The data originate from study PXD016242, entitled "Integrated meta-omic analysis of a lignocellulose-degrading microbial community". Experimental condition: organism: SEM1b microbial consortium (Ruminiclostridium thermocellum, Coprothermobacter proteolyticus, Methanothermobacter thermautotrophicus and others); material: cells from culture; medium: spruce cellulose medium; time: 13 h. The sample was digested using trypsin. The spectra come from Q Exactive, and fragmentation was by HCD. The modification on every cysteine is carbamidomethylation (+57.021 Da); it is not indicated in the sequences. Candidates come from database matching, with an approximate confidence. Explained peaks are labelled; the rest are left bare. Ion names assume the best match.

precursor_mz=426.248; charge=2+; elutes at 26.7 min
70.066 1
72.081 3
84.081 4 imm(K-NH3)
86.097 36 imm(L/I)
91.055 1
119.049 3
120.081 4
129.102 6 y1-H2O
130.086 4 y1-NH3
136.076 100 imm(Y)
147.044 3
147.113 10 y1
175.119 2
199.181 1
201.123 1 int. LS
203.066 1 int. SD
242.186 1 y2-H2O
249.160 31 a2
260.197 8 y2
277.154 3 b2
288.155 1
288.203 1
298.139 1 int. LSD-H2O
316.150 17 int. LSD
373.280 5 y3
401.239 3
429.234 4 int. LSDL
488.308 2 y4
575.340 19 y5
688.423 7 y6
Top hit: YLSDLLK
How sure: 0.99
Monoisotopic mass: 850.4800 Da
Backbone bonds with an ion: 6 of 6
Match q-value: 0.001
From protein: Redox-sensing transcriptional repressor Rex (rex, A3DGE0)
Protein positions: 21-27
Species: Acetivibrio thermocellus
Order not fixed by the main ion series: none